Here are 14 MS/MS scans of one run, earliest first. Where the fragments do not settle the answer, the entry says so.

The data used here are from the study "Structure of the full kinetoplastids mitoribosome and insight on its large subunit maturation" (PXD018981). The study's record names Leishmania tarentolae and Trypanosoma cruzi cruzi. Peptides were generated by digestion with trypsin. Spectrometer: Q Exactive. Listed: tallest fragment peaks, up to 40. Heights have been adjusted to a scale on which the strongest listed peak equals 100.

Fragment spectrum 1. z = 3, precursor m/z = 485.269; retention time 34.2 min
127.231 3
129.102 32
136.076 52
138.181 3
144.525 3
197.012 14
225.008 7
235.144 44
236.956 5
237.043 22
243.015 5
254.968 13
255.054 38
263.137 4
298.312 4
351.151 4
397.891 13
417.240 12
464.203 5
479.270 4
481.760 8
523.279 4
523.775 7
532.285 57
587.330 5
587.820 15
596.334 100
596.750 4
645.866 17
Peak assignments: 136.08 [imm Y] | 235.14 [a2] | 263.14 [b2] | 397.89 [y10^3+] | 417.24 [y7^2+] | 479.27 [p-18^3+] | 481.76 [y8^2+] | 523.28 [y9-18^2+] | 523.78 [y9-17^2+] | 532.29 [y9^2+] | 587.33 [y10-18^2+] | 587.82 [y10-17^2+] | 596.33 [y10^2+] | 645.87 [y11^2+]
Proposed peptides:
#1 YVKTEGYGKRPR [probable, 90%]

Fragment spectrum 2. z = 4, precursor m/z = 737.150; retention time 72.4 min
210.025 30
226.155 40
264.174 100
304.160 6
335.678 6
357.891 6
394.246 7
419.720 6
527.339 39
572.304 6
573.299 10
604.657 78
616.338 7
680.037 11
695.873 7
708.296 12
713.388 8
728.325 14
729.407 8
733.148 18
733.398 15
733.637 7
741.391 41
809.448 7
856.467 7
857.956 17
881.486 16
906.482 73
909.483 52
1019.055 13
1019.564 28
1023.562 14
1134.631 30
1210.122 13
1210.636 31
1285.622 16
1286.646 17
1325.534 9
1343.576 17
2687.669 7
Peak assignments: 226.16 [int PK] | 264.17 [y4^2+] | 335.68 [b6^2+] | 394.25 [int PAPK] | 419.72 [b8^2+] | 527.34 [y4] | 572.30 [y16^3+] | 573.30 [b5] | 604.66 [y17^3+] | 616.34 [b12^2+] | 695.87 [y13^2+] | 713.39 [a7] | 729.41 [y6] | 741.39 [b7] | 857.96 [y16^2+] | 881.49 [a9] | 906.48 [y17^2+] | 909.48 [b9] | 1019.06 [y19^2+] | 1019.56 [y19^2+ 13C] | 1134.63 [b11] | 1210.12 [b24^2+]
Proposed peptides:
#1 RSVETPAPAPKPPQVVTTTTTGSDPRVR [probable, 90%]

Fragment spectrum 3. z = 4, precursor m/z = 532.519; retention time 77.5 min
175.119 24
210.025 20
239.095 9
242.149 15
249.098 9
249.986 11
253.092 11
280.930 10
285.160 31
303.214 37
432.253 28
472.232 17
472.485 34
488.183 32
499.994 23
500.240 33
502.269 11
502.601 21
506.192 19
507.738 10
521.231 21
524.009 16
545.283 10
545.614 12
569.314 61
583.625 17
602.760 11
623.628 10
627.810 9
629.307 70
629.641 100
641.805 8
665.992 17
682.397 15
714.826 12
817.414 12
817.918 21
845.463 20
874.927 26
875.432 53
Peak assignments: 175.12 [y1] | 242.15 [b2] | 253.09 [int HD] | 285.16 [y4^2+] | 303.21 [y2] | 432.25 [y3] | 472.23 [y14^4+] | 472.49 [y14^4+ 13C] | 502.27 [y11^3+] | 545.28 [y12^3+] | 545.61 [y12^3+ 13C] | 569.31 [y4] | 583.63 [y13^3+] | 629.31 [y14^3+] | 629.64 [y14^3+ 13C] | 641.81 [b10^2+] | 682.40 [y5] | 714.83 [b11-17^2+] | 817.41 [y12^2+] | 817.92 [y12^2+ 13C] | 845.46 [y6] | 874.93 [y13^2+] | 875.43 [y13^2+ 13C]
Proposed peptides:
#1 LQHDEMRQPFYIHEKR [secure, 99%]

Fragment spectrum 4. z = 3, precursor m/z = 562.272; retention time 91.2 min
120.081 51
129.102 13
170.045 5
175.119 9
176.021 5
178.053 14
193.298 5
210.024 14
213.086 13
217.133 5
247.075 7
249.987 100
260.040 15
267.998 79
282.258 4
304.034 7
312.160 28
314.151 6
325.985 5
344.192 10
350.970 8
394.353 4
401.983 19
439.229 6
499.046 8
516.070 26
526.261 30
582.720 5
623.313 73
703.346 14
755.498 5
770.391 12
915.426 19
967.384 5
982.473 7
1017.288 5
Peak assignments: 120.08 [imm F] | 175.12 [y1] | 247.08 [b2] | 312.16 [y5^2+] | 344.19 [int KSGA] | 439.23 [y3] | 526.26 [y4] | 623.31 [y5] | 703.35 [b7] | 770.39 [y6] | 915.43 [b9] | 982.47 [y8]
Proposed peptides:
#1 MDIKSGAPDFPSTYR [secure, 99%]

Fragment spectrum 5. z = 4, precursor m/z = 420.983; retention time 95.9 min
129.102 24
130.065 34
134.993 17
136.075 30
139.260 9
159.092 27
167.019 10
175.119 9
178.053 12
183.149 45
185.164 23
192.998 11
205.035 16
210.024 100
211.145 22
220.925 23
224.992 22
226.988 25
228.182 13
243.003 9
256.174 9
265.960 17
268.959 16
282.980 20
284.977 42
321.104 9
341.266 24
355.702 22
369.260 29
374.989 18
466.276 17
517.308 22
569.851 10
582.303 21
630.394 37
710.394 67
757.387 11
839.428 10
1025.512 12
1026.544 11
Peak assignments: 129.10 [y1-18] | 136.08 [imm Y] | 159.09 [imm W] | 185.16 [a2] | 355.70 [y5^2+] | 466.28 [y3] | 710.39 [y5] | 839.43 [y6] | 1025.51 [y7]
Proposed peptides:
#1 LVDKTVWEPFYRK [probable, 90%]

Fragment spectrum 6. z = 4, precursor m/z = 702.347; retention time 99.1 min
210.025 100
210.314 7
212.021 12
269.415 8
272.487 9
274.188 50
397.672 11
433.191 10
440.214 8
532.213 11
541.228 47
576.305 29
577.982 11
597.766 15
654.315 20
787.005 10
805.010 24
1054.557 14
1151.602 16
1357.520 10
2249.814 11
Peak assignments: 274.19 [y2] | 397.67 [b6^2+] | 433.19 [b7^2+] | 532.21 [b9-18^2+] | 541.23 [b9^2+] | 576.31 [y10^2+] | 597.77 [b10^2+] | 654.32 [b11^2+] | 1054.56 [y9] | 1151.60 [y10]
Proposed peptides:
#1 C[Carbamidomethyl]HREPNATDLLFSNPPPKDEVDVR [probable, 90%]

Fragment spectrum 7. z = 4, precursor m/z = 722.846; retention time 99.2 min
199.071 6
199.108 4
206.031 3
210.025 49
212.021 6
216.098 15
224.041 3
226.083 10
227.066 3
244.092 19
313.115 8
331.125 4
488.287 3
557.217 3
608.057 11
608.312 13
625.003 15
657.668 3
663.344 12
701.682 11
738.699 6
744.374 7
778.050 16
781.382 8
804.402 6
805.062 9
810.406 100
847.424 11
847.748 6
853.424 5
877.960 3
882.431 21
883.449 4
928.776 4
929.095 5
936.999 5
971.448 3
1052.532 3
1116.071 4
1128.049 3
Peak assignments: 199.11 [int PT] | 216.10 [a2] | 226.08 [b2-18] | 227.07 [b2-17] | 244.09 [b2] | 313.12 [b3-18] | 331.13 [b3] | 488.29 [y4] | 557.22 [b5] | 625.00 [y17^3+] | 663.34 [y18^3+] | 701.68 [y19^3+] | 744.37 [y20^3+] | 778.05 [y21^3+] | 810.41 [y22^3+] | 853.42 [y23^3+] | 877.96 [y16-17^2+] | 882.43 [y24^3+] | 937.00 [y17^2+] | 1116.07 [y20^2+]
Proposed peptides:
#1 NESEPTQDDTGSLSQERAALRDELAR [probable, 90%]

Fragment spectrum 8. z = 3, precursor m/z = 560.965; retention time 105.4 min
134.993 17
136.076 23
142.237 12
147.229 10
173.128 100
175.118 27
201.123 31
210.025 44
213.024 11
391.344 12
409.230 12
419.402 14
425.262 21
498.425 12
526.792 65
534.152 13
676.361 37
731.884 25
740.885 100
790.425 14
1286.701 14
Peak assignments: 173.13 [a2] | 175.12 [y1] | 201.12 [b2] | 425.26 [y3] | 526.79 [y8^2+] | 676.36 [y11^2+] | 731.88 [y12-18^2+] | 740.89 [y12^2+] | 790.43 [y13^2+]
Proposed peptides:
#1 TVEALDLRWGDIHR [probable, 90%]

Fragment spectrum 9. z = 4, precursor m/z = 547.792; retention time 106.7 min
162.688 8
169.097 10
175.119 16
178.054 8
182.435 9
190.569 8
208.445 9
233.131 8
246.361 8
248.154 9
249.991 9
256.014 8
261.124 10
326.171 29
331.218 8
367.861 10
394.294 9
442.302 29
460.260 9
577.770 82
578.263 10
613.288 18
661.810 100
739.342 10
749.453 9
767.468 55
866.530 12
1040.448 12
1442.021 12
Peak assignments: 169.10 [int PA] | 175.12 [y1] | 233.13 [int PY-28] | 261.12 [int PY] | 326.17 [int PLD] | 331.22 [y2] | 442.30 [b4] | 460.26 [y3] | 577.77 [y9^2+] | 613.29 [y10^2+] | 661.81 [y11^2+] | 749.45 [b7-18] | 767.47 [b7] | 866.53 [b8] | 1040.45 [y8-17]
Proposed peptides:
#1 KVTLPLDVPAPYTSMDERR [probable, 90%]

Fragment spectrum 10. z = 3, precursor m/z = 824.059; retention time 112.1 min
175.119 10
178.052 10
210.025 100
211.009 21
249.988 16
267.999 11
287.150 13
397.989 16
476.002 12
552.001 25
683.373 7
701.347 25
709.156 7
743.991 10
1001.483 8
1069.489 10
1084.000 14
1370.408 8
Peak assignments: 175.12 [y1] | 287.15 [b2-17] | 701.35 [y11^2+] | 1001.48 [b16^2+] | 1069.49 [b8] | 1084.00 [y17^2+]
Proposed peptides:
#1 FRPYNEFDAKGREYVEYMR [uncertain, 60%]

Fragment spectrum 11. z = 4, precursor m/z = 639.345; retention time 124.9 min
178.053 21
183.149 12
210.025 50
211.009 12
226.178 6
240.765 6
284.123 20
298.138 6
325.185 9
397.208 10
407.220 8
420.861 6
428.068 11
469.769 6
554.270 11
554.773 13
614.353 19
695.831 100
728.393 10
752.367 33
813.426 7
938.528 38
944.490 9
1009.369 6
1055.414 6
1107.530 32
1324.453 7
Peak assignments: 284.12 [int PAD] | 298.14 [int PEA] | 325.19 [int PLN] | 397.21 [int PADI] | 407.22 [b7^2+] | 469.77 [y9^2+] | 554.27 [b9^2+] | 554.77 [b9^2+ 13C] | 614.35 [y6] | 695.83 [b12^2+] | 728.39 [y7] | 752.37 [b13^2+] | 813.43 [b7] | 938.53 [y9] | 944.49 [b8] | 1107.53 [b9]
Proposed peptides:
#1 FLTRTGHMYPADILPLNPEAVAK [probable, 90%]

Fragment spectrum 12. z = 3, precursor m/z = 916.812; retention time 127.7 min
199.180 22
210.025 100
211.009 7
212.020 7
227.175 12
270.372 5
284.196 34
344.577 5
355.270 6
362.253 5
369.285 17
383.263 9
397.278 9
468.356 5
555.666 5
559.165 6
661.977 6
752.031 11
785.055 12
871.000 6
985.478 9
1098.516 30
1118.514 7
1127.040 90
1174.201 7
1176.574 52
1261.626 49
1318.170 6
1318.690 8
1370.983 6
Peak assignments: 199.18 [a2] | 227.18 [b2] | 284.20 [b3] | 369.29 [a4] | 383.26 [int LGLV] | 397.28 [b4] | 985.48 [y16^2+] | 1127.04 [y19^2+] | 1176.57 [y20^2+] | 1261.63 [y22^2+] | 1318.17 [y23^2+]
Proposed peptides:
#1 ILGLVGPELEALREEEKQEESSHR [probable, 90%]

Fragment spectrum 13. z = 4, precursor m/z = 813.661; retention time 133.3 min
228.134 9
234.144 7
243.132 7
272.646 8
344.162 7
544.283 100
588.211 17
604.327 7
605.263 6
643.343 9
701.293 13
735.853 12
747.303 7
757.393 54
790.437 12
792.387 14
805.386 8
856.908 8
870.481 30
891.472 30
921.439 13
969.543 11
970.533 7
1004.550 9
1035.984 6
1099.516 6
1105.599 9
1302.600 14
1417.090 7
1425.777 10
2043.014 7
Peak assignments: 228.13 [int LN] | 243.13 [int IE] | 272.65 [y6^2+] | 544.28 [y6] | 643.34 [y7] | 735.85 [b14^2+] | 747.30 [b7] | 757.39 [y8] | 792.39 [b15^2+] | 856.91 [b16^2+] | 870.48 [y9] | 891.47 [y18^2+] | 921.44 [b17^2+] | 969.54 [y10] | 1099.52 [b10-18] | 1302.60 [b12]
Proposed peptides:
#1 LGC[Carbamidomethyl]SVDDLKEANPAIEELEAGAVLNVPGGASR [probable, 90%]

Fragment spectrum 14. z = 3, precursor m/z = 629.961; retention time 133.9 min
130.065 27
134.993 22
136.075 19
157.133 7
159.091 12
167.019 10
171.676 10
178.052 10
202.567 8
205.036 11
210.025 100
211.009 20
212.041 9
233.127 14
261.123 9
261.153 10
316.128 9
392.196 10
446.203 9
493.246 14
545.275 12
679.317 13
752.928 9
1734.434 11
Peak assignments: 136.08 [imm Y] | 159.09 [imm W] | 261.15 [y2] | 316.13 [b2] | 392.20 [y3] | 446.20 [int PYAN] | 493.25 [y4] | 679.32 [y5]
Proposed peptides:
#1 EWVPYANVSYWTMNK [probable, 90%]